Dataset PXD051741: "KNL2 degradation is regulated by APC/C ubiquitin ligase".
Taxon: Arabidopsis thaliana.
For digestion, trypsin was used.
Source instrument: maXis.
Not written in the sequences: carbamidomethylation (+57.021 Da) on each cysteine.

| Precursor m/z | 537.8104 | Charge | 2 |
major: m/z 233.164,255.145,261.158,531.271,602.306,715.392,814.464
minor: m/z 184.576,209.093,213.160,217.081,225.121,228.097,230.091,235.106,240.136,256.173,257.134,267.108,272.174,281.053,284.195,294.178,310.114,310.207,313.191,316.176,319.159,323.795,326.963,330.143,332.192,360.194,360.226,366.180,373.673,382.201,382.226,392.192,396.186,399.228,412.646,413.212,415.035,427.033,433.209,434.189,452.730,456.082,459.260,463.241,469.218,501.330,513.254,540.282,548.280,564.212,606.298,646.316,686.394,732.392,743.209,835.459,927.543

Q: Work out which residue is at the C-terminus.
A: Arginine (R)

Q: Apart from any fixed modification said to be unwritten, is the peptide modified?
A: No modifications to list.

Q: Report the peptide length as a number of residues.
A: The peptide has 9 residues.

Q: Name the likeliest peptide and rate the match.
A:
1. FLVLAMQPR, secure

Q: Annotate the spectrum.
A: 272.174 y2 | 531.271 y4 | 602.306 y5 | 715.392 y6 | 814.464 y7 | 927.543 y8 | 261.158 b2 | 360.226 b3 | 255.145 y2-17 | 399.228 y7-17(2+) | 233.164 a2 | 213.160 internal-LV | 284.195 internal-VLA